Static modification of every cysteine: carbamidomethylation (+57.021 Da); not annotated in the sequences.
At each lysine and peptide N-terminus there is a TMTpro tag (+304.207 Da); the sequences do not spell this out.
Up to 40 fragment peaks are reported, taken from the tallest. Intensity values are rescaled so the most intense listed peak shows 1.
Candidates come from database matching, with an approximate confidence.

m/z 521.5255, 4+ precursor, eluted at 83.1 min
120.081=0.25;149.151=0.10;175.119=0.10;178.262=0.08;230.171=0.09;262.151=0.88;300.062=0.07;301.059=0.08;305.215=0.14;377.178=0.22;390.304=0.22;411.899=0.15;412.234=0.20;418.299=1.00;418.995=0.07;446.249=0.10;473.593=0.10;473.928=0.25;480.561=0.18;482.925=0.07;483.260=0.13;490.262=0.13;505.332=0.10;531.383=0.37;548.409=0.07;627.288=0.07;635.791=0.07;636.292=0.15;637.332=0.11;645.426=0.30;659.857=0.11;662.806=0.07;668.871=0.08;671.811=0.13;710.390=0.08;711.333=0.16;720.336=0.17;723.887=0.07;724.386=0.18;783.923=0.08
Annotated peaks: 175.12 y1+ | 262.15 y2+ | 377.18 y3+ | 490.26 y4+ | 637.33 y5+ | 635.79 y11++ | 418.30 b1+ | 531.38 b2+ | 645.43 b3+ | 390.30 a1+ | 120.08 immonium F | 305.22 tag ion
Potential peptides:
- ILNPAAIPEGQFIDSR with a calcium ion in place of two protons (+37.947 Da); the site is not settled | probable

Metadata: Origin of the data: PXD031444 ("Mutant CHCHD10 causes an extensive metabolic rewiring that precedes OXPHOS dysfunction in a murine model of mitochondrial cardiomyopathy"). The sample material stems from Mus musculus. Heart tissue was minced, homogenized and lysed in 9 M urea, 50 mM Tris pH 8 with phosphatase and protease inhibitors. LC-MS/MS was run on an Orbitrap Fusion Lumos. Sample conditions: material: heart. Enzymatic digestion was performed using trypsin. Mass spectrometer: Orbitrap Fusion Lumos. Fragmentation method: HCD.